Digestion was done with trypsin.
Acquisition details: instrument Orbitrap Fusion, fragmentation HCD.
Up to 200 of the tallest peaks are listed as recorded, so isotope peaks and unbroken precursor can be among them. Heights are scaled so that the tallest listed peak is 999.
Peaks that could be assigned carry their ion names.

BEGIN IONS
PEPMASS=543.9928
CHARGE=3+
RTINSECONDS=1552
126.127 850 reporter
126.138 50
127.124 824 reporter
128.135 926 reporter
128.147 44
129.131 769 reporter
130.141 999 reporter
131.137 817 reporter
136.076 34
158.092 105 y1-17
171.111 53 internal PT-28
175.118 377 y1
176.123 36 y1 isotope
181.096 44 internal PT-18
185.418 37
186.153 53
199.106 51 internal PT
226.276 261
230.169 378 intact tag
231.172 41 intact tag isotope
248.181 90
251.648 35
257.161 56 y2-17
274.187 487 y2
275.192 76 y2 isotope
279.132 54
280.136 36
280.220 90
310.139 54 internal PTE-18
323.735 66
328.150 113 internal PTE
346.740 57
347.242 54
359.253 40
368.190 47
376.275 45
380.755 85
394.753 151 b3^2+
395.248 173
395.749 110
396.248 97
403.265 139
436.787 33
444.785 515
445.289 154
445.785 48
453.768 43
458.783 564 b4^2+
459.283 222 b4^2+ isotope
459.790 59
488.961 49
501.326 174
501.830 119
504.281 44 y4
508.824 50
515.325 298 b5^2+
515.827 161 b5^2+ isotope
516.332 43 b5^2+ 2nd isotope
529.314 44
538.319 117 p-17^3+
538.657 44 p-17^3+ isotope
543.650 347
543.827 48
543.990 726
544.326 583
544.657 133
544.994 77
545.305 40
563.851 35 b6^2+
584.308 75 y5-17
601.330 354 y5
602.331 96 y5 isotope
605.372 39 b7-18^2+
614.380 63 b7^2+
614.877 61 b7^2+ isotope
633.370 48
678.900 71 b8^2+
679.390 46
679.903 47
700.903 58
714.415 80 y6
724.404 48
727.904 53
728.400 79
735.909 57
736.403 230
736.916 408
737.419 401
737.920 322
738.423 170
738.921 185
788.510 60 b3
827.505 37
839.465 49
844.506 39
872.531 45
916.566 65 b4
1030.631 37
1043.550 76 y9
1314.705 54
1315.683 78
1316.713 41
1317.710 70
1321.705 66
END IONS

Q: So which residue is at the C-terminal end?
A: The residue is arginine (R).

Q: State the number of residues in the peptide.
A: 10 residues long.

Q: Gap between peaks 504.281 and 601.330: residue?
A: The peaks are 97.049 apart, matching proline (P) with residue mass 97.053.

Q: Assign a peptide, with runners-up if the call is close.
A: (+229.16)-K(+229.16)SNQIPTEVR
Probability correct: 99%
Lower-ranked matches: -

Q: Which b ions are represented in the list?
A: b3, b4, b5, b6, b7 and b8.